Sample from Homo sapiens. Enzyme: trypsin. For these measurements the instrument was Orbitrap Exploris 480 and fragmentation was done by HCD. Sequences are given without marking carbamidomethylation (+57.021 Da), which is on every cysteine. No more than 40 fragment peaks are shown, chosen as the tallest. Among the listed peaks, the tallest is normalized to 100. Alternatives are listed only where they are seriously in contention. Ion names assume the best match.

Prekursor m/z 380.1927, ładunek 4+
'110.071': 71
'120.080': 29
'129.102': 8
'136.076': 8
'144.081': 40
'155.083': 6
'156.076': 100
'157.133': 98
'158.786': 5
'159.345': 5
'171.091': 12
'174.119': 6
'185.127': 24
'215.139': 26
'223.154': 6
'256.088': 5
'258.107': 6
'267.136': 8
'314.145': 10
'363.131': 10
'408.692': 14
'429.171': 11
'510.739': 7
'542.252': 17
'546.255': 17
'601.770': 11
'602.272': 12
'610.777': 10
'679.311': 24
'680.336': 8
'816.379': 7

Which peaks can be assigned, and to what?
y1 156.076; y3 314.145; y4 429.171; y5 542.252; y6 679.311; y7 816.379; y7++ 408.692; y9++ 510.739; y10++ 546.255; y11++ 610.777; b2 185.127; y11-H2O++ 601.770; a2 157.133; internal EAG 258.107; imm. H 110.071; imm. F 120.080; y11-H2O++ M+1 602.272

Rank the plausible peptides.
LAIEAGFHHIDSAH
Estimated confidence: secure
Could also be: none found

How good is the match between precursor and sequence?
The calculated value is m/z 380.1928, and the resulting error is -0.4 ppm.

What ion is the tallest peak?
The ion y1 accounts for m/z 156.076: the last residue (H), charge 1+.